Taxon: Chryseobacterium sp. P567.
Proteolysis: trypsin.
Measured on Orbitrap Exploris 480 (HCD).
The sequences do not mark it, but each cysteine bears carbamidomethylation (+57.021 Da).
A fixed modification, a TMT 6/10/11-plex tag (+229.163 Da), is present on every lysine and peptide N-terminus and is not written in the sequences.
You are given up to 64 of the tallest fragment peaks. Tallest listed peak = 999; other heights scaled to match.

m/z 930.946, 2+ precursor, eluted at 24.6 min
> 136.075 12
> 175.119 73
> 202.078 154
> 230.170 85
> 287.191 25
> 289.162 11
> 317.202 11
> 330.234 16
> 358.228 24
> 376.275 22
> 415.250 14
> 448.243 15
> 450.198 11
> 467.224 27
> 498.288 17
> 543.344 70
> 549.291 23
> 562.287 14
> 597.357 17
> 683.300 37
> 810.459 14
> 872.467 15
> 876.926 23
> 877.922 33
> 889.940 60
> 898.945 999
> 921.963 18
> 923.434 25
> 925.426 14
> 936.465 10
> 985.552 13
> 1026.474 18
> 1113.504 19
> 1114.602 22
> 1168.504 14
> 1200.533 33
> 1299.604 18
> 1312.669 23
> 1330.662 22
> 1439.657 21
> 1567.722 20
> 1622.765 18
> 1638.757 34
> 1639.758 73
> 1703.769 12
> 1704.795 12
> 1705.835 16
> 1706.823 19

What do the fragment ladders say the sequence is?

Precursor record: m/z 930.946 | charge 2+ | neutral mass 1859.877 Da.

y series, reading in from the C-terminus, initial value water plus a proton (19.018):
y1 175.119: +156.101 = R
y3 467.224: +292.105 = a gap, perhaps E + Y
y5 683.300: +216.076 = a gap, perhaps D + T, or E + S
y7 925.426: +242.126 = a gap, perhaps E + L/I
y8 1026.474: +101.048 = T
y9 1113.504: +87.030 = S
y10 1200.533: +87.029 = S
y11 1299.604: +99.071 = V
Last y ion to whole peptide (MH+): 561.28 = a stretch that the mass alone does not identify

b ions in order from the N-terminus, measured from a proton (1.007):
b1 287.191: +286.184 = G with the terminal +229.16
b2 358.228: +71.037 = A
b3 415.250: +57.022 = G
b4 562.287: +147.037 = M(+15.99)
b? 936.465: +374.178 = a stretch that the mass alone does not identify

Reading, N- to C-terminus: GAGM[+15.9949]VSST[gap 242.126][gap 216.076][gap 292.105]R (unresolved stretches are given as masses).

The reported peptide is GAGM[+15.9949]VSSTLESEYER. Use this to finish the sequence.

The gap of 242.126 is LE, calculated 242.127.
The gap of 216.076 is SE, calculated 216.075.
The gap of 292.105 is YE, calculated 292.106.
Peptide mass: 1859.877 Da (calculated).

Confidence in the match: 0.99
What each peak is:
898.95,precursor-64^2
230.17,intact tag
175.12,y1
683.30,y5
1200.53,y10
467.22,y3
287.19,b1
358.23,b2
1330.66,b12-64
1439.66,y13-64
1113.50,y9
1299.60,y11
1622.77,b14-64
1026.47,y8
498.29,b4-64
597.36,b5-64
330.23,a2
872.47,b8-64
562.29,b4
925.43,y7
415.25,b3
985.55,b9-64
136.08,Imm-Y
450.20,y3-17
936.47,b8